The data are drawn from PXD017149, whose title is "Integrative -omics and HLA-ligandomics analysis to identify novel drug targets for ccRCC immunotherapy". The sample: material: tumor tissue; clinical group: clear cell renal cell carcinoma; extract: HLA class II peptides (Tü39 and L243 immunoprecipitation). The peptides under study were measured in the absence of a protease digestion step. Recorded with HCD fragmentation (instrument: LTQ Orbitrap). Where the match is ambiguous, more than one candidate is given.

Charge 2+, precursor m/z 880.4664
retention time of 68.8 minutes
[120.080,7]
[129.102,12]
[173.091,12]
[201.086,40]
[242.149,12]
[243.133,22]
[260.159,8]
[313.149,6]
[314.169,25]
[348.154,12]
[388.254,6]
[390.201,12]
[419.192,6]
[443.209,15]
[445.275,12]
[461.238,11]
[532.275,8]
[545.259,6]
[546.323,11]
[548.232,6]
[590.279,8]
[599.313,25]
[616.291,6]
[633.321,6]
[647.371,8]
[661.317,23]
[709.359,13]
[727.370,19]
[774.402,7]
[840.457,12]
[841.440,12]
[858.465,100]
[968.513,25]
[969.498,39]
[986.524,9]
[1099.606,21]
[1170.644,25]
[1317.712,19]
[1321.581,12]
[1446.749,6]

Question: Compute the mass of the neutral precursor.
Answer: The m/z less the proton mass (1.00728), all multiplied by 2, is 1758.918 Da.

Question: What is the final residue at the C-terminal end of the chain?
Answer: L/I, that is, leucine or isoleucine.

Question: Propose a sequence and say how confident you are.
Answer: {"AELEFAIQPNTTGKQL": "high"}

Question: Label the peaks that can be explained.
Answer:
* 120.080 = imm(F)
* 173.091 = a2
* 201.086 = b2
* 242.149 = y2-H2O
* 243.133 = y2-NH3
* 260.159 = y2
* 313.149 = int PNT
* 314.169 = b3
* 348.154 = int EFA
* 388.254 = y3
* 390.201 = int LEF
* 443.209 = b4
* 445.275 = y4
* 461.238 = int LEFA
* 546.323 = y5
* 590.279 = b5
* 599.313 = int PNTTGK
* 633.321 = a6
* 647.371 = y6
* 661.317 = b6
* 774.402 = b7
* 840.457 = y8-H2O
* 841.440 = y8-NH3
* 858.465 = y8
* 968.513 = y9-H2O
* 969.498 = y9-NH3
* 986.524 = y9
* 1099.606 = y10
* 1170.644 = y11
* 1317.712 = y12
* 1446.749 = y13

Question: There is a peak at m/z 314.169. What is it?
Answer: The peak at m/z 314.169 is assigned to b3, which represents the first 3 residues (AEL), charge 1+.